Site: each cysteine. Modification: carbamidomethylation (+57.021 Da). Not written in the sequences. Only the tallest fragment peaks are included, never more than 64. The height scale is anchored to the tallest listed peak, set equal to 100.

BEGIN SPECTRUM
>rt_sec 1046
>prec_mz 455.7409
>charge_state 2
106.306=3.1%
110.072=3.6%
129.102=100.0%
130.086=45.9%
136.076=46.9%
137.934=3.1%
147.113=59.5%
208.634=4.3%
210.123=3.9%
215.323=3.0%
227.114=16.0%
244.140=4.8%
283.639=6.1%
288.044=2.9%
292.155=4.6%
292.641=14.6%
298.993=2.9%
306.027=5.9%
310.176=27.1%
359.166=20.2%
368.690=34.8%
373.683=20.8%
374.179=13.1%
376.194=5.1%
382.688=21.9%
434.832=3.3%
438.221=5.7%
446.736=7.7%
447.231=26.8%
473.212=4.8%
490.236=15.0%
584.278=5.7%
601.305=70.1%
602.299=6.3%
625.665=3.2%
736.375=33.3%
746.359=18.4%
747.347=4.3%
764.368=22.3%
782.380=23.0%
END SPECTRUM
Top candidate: SRDNKYK
How sure: 95%
Next best: nothing close
PTMs: none
Calculated monoisotopic mass: 909.4668 Da
Cleavages seen: 5 of 6
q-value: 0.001
Protein: Quinone oxidoreductase PIG3 (TP53I3, Q53FA7)
Position in protein: 268-274
Organism: Homo sapiens
Order taken from the database: S1-R2
Ions assigned: 147.113 (y(1)+) | 310.176 (y(2)+) | 244.140 (b(2)+) | 359.166 (b(3)+) | 473.212 (b(4)+) | 601.305 (b(5)+) | 764.368 (b(6)+) | 382.688 (b(6)++) | 129.102 (y(1)-H2O+) | 130.086 (y(1)-NH3+) | 227.114 (b(2)-NH3+) | 584.278 (b(5)-NH3+) | 292.641 (b(5)-NH3++) | 746.359 (b(6)-H2O+) | 747.347 (b(6)-NH3+) | 373.683 (b(6)-H2O++) | 736.375 (a(6)+) | 446.736 (precursor-H2O++) | 447.231 (precursor-NH3++) | 136.076 (immonium Y)

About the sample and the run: The biological material was derived from Homo sapiens. Sample conditions: run type: fraction series; material: kidney cortex biopsy, pooled; fraction: gel slice 16. The enzyme used for digestion was trypsin. Source instrument: Q Exactive HF.